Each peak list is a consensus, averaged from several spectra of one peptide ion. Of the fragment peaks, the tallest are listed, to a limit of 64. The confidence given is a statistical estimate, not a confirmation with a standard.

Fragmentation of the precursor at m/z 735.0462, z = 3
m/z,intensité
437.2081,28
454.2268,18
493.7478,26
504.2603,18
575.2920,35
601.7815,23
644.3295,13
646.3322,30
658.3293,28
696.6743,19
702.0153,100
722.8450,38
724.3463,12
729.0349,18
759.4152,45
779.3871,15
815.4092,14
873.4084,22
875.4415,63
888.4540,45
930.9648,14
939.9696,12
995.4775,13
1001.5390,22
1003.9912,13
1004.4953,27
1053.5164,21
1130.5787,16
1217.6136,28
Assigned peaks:
y4: 504.26
y5 +A: 575.29
y6 +A: 646.33
y7 +I: 759.42
y8 +E: 888.45
y9 +L: 1001.54
y10 +E: 1130.58
y11 +S: 1217.61
y16^2+: 875.44
y18^2+ +EQ: 1003.99
y19^3+ +P: 702.02
b4: 454.23
b8: 873.41
b8^2+: 437.21
b9^2+ +L: 493.75
b11^2+ +SE: 601.78
b12^2+ +L: 658.33
b13^2+ +E: 722.85
b14^2+ +I: 779.39
y17-17^2+: 930.96
y18-17^2+: 995.48
prec-18^3+: 729.03
y18^2+ M+1: 1004.50
Candidate: VPEQPANHLSELEIAAELDK
Confidence in the match: near certain, 99%
Mods: none
Elemental formula: C96H155N25O34
Calculated mass: 2202.1168 Da
Explained intensity: 88%
Backbone bonds with an ion: 12 of 19

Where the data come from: Sample from Zea mays. Fragmentation used: CID.